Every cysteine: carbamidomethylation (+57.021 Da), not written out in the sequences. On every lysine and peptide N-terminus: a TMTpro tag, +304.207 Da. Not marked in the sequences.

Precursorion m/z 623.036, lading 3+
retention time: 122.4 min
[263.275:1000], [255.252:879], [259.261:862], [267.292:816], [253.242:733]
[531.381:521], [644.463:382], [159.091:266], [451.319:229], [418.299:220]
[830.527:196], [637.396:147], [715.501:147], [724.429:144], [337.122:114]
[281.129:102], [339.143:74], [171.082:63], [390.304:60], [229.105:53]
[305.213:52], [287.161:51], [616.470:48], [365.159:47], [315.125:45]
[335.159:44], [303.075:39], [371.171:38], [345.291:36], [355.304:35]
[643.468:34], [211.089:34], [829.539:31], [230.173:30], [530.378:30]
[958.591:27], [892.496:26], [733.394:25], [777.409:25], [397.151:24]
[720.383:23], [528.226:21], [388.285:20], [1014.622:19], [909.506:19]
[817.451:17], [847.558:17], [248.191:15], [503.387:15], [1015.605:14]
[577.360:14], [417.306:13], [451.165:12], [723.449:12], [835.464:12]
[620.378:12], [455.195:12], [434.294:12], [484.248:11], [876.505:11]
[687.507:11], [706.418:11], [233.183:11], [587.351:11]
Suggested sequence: ILLADQGQSWK (high)
Modifications: only the fixed ones
Calculated monoisotopic mass: 1866.0860 Da
Bonds covered: 10 of 10
Labelled peaks:
531.381 b2
644.463 b3
159.091 imm. W
451.319 y1
418.299 b1
830.527 b5
637.396 y2
715.501 b4
724.429 y3
390.304 a1
305.213 whole tag
616.470 a3
958.591 b6
909.506 y5
503.387 a2
1015.605 b7
835.464 y4-17
620.378 y2-17
434.294 y1-17
687.507 a4
706.418 y3-18

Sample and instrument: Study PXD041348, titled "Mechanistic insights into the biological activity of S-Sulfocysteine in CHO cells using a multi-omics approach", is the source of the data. The sample analysed here came from Cricetulus griseus. Experimental condition: run type: fraction series; strain: CHO-K1 GS; material: cells; extract: tryptic peptides, high pH reversed-phase fraction; fraction: fraction 4. Protease for the digest: trypsin. Instrument of acquisition: timsTOF Pro.